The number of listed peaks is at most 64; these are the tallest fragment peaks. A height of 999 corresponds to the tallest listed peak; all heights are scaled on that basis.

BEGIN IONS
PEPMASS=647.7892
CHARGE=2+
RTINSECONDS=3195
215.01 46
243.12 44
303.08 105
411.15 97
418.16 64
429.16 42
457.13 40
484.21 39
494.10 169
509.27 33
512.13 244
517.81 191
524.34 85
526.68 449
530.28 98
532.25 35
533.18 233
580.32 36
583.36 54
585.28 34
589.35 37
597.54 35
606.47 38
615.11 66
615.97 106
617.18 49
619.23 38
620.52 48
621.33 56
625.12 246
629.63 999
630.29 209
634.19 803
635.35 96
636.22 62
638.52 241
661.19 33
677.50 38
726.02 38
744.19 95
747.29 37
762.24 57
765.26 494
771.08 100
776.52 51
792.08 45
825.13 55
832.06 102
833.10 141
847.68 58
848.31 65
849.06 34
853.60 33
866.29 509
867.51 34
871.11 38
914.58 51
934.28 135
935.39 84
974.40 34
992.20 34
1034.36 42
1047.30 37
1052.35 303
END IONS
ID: EIWTMTDDQR
Assignment confidence: 0.99
Other possibilities: n/a
Formula: C54H83N15O20S; Theoretical neutral mass: 1293.5660 Da; Intensity explained: 55%
Identified fragments:
m/z 215.01: a2
m/z 243.12: b2
m/z 303.08: y2
m/z 411.15: b3-H2O
m/z 418.16: y3
m/z 429.16: b3
m/z 512.13: b4-H2O
m/z 517.81: y8-H2O(2+)
m/z 526.68: y8(2+)
m/z 530.28: b4
m/z 533.18: y4
m/z 634.19: y5
m/z 635.35: y5+i
m/z 638.52: p-H2O(2+)
m/z 661.19: b5
m/z 744.19: b6-H2O
m/z 747.29: y6-H2O
m/z 762.24: b6
m/z 765.26: y6
m/z 848.31: y7-H2O
m/z 866.29: y7
m/z 974.40: b8-H2O
m/z 992.20: b8
m/z 1034.36: y8-H2O
m/z 1052.35: y8

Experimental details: Digestion protease: trypsin. Instrument: LTQ Orbitrap Velos; fragmentation: CID. Fragment tolerance: 0.5 m/z.